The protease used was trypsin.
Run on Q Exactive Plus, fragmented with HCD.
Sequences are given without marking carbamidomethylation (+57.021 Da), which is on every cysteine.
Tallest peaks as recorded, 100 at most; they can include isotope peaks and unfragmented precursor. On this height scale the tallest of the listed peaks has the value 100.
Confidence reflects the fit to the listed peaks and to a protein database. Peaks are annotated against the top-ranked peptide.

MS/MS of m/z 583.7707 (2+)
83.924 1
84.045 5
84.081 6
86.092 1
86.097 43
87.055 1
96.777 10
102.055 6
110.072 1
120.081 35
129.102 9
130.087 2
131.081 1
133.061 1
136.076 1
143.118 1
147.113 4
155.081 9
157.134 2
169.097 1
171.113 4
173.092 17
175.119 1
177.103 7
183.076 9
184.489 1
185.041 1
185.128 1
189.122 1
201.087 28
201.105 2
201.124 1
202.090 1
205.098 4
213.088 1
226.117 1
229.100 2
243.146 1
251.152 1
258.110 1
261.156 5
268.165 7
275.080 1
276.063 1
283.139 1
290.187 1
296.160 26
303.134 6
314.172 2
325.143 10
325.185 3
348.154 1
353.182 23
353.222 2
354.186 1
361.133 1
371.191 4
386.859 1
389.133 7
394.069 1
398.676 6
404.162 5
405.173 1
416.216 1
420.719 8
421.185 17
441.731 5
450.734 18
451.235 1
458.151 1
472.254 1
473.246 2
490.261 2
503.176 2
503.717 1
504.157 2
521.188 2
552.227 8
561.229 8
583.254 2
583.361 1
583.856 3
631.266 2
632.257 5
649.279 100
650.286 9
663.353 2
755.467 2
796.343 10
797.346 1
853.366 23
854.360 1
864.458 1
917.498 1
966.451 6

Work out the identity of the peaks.
imm. E-H2O: 84.045
imm. K-NH3: 84.081
imm. L/I: 86.097
imm. N: 87.055
a1: 102.055
imm. F: 120.081
y1-H2O: 129.102
y1-NH3: 130.087
internal-LG-CO: 143.118
y1: 147.113
internal-AL-CO: 157.134
internal-LG: 171.113
a2: 173.092
internal-GF-CO: 177.103
b2-H2O: 183.076
internal-AL: 185.128
b2: 201.087
internal-PM-CO: 201.105
b2 M+1: 202.090
internal-GF: 205.098
internal-PM: 229.100
y2-H2O: 243.146
y2: 261.156
internal-CN: 275.080
b3-H2O: 296.160
b3: 314.172
y5++: 325.143
b4-H2O: 353.182
b4-H2O M+1: 354.186
b4: 371.191
internal-PMC: 389.133
y6++: 398.676
y3-NH3: 404.162
y3: 421.185
internal-PMCN: 503.176
y4: 552.227
y5-NH3: 632.257
y5: 649.279
y5 M+1: 650.286
y6: 796.343
y6 M+1: 797.346
y7: 853.366
y8: 966.451

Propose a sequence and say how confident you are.
* EALGFPMCNK (99%)

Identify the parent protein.
Glycine--tRNA ligase alpha subunit (glyQ, P67026, Escherichia coli), residues 292 to 301.

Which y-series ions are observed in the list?
y1, y2, y3, y4, y5, y6, y7 and y8.

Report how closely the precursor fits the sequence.
Referenced to the computed m/z of 583.7703, the error is +0.7 ppm.

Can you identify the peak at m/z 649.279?
m/z: 649.279 | Ion: y5 | Description: the last 5 residues (PMCNK), charge 1+